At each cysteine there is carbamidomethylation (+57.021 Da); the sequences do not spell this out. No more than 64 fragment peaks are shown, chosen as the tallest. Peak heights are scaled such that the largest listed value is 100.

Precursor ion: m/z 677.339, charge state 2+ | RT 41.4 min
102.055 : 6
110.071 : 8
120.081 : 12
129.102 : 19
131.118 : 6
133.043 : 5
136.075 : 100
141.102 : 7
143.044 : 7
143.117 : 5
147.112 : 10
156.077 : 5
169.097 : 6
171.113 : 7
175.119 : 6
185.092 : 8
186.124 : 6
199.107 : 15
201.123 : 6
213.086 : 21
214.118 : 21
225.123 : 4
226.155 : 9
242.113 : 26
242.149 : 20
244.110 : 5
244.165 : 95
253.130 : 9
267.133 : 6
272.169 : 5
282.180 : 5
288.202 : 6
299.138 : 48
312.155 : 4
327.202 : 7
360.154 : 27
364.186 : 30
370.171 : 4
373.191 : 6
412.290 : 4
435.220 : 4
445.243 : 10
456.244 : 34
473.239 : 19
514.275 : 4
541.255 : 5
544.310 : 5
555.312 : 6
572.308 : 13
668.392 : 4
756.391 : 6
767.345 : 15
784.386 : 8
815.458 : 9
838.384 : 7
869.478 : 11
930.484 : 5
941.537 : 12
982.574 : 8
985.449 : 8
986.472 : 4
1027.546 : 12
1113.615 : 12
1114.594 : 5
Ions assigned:
y1	147.112
y2	244.165
y4	456.244
y5	555.312
y6	668.392
y7	815.458
y8	930.484
y9	1027.546
y9^2+	514.275
y1-H2O	129.102
y2-H2O	226.155
a2	299.138
int. PD-CO	185.092
int. PD	213.086
int. VPD	312.155
int. PDF	360.154
int. PDFI	473.239
int. PDFIV	572.308
imm(F)	120.081
imm(Y)	136.075
Ranking:
- YYPDFIVPDPK | very high, 99%
Modifications: none
Monoisotopic mass: 1352.6653 Da
Share of listed intensity explained: 55%
Source protein: DNA ligase 3 (LIG3, P49916)
Taxon: Homo sapiens
Residues whose order the peaks leave open: P8-D9

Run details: The sample material stems from Homo sapiens. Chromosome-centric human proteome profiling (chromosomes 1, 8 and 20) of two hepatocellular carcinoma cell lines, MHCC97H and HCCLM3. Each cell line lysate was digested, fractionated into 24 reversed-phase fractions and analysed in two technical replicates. Acquired with HCD fragmentation.